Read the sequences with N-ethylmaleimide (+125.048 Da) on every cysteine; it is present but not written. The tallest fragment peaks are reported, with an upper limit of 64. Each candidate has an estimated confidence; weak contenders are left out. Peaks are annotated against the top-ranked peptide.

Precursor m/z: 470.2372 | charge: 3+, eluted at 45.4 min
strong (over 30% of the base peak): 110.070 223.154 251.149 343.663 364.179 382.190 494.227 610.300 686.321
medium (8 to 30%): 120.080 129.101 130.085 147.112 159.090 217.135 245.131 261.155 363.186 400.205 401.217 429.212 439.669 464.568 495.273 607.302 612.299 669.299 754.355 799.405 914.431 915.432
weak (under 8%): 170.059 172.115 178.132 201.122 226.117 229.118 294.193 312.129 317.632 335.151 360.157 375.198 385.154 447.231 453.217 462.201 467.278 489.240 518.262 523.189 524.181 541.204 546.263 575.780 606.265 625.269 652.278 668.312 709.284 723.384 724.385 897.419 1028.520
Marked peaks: y1+ = 147.112, y2+ = 261.155, y3+ = 375.198, y4+ = 489.240, y5+ = 546.263, y7+ = 686.321, y7++ = 343.663, y8+ = 799.405, y8++ = 400.205, y9+ = 914.431, b2+ = 251.149, b3+ = 382.190, b4+ = 495.273, b5+ = 610.300, b6+ = 723.384, y1-H2O+ = 129.101, y1-NH3+ = 130.085, y7-H2O+ = 668.312, y7-NH3+ = 669.299, y7-NH3++ = 335.151, b3-H2O+ = 364.179, a2+ = 223.154, a4+ = 467.278, int ID-CO = 201.122, int IM-CO = 217.135, int ID = 229.118, int IM = 245.131, int GT[Dehydrated]GN = 312.129, int MID = 360.157, H immonium = 110.070
Peptide call: HIMIDLGT[Dehydrated]GNNNK (0.90)
Modifications: dehydration on T8; Elemental formula: C59H97N19O19S; Precursor error: -2.2 ppm; Cleavages seen: 10 of 12; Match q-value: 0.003; Neutral mass: 1407.690 Da

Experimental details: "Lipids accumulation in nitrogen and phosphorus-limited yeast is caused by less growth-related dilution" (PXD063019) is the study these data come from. The study covers Yarrowia lipolytica and Rhodotorula toruloides. Experimental condition: strain: IFO0880; material: cells; method: label-free data-dependent acquisition, Orbitrap Fusion Lumos. The peptides result from digestion with trypsin. The fragments were produced by HCD.